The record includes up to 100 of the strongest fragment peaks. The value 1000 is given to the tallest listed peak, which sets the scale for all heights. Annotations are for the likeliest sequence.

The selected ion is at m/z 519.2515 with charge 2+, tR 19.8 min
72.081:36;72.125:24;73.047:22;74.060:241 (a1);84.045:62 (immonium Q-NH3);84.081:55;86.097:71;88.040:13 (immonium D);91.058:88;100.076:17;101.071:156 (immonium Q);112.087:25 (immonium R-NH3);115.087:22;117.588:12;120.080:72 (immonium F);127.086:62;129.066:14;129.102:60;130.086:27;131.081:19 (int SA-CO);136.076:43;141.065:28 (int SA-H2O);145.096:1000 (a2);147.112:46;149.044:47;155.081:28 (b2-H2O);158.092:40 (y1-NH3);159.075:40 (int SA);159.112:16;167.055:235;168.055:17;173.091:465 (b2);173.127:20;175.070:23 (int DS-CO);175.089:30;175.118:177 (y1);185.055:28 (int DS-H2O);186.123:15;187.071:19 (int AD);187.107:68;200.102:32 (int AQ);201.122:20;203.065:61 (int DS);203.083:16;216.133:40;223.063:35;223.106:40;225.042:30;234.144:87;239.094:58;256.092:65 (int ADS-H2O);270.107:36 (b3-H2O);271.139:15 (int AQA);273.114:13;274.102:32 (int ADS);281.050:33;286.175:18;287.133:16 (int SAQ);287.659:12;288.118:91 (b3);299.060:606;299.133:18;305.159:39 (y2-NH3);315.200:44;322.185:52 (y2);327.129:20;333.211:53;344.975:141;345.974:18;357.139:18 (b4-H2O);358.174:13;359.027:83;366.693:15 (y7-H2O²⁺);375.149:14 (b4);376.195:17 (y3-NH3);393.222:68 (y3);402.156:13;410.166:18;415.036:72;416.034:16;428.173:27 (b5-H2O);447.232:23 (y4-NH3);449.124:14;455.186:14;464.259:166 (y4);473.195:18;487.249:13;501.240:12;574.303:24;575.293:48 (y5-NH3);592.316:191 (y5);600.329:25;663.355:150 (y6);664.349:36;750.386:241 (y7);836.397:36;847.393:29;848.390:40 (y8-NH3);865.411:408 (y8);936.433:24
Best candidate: TADSAQAAFR, probability 99%
PTMs: none
Calculated monoisotopic mass: 1036.4938 Da
Source protein: Response regulator (NITMOv2_1124, A0A0K2G9E1)
Position in protein: 30-39
Organism: Nitrospira moscoviensis
Measured neutral mass: 1036.488 Da

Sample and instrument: Derived from Nitrospira moscoviensis. Experimental condition: run type: fraction series; strain: M-1; genome: NZ_CP011801.1; material: cells; medium: NOB mineral salts medium with nitrite; setting: membrane bioreactor, steady state; extract: soluble protein fraction, high pH reversed-phase fractionated; fraction: high pH fraction 2. For digestion, trypsin was used. Tandem mass spectra were obtained on Q Exactive.